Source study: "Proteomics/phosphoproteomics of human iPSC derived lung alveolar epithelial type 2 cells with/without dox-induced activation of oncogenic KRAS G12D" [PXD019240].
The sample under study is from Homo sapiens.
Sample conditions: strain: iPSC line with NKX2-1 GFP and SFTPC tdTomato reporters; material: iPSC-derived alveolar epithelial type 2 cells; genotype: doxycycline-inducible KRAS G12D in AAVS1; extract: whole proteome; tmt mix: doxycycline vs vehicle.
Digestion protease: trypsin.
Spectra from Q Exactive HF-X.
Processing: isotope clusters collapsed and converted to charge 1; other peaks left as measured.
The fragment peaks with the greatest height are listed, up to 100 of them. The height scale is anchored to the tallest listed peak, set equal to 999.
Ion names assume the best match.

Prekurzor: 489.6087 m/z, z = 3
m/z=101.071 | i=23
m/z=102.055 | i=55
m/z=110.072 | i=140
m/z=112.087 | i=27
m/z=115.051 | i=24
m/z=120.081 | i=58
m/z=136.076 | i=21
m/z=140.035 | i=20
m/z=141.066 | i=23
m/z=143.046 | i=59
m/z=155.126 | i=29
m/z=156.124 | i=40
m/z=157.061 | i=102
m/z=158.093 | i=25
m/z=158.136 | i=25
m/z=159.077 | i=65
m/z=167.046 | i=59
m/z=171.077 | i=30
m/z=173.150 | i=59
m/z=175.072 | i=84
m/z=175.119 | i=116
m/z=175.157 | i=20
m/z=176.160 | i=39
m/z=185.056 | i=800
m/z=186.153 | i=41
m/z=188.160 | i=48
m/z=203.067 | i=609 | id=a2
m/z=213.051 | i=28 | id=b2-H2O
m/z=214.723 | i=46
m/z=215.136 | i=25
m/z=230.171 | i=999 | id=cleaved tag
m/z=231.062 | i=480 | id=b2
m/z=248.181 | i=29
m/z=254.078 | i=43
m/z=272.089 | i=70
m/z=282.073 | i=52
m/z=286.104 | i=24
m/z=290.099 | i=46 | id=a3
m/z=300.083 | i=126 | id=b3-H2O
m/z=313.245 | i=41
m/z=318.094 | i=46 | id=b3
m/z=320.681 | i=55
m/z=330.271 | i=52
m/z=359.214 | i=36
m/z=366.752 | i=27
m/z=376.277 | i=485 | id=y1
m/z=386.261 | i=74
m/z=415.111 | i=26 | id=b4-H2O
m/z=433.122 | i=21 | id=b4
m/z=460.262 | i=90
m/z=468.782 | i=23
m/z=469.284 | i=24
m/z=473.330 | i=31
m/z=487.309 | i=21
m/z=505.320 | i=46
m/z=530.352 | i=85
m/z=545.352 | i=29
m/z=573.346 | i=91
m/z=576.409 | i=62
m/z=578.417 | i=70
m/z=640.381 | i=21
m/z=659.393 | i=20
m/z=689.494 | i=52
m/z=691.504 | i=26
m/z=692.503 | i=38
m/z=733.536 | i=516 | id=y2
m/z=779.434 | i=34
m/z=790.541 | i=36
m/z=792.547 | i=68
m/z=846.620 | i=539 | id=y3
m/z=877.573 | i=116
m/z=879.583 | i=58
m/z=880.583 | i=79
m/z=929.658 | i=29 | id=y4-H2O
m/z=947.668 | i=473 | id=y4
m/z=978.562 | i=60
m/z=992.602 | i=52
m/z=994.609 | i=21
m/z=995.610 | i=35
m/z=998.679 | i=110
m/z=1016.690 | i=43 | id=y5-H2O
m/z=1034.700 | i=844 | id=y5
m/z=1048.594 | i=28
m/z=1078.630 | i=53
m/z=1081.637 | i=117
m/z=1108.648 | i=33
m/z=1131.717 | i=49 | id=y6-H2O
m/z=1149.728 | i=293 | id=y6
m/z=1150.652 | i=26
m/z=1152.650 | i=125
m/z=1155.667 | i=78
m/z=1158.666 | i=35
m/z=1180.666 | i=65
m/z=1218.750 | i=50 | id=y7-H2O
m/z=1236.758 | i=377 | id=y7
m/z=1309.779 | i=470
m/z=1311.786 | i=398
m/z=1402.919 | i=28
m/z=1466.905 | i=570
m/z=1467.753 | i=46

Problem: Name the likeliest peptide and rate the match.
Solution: DDSDSTLK(tmt)K(tmt)
Conf.: confident, 99%

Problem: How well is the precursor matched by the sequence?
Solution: Calculated m/z: 489.6083; error: +0.9 ppm.

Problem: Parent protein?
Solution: Symplekin (SYMPK, Q92797), residues 351 to 359.

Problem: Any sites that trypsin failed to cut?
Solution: 1: after K8.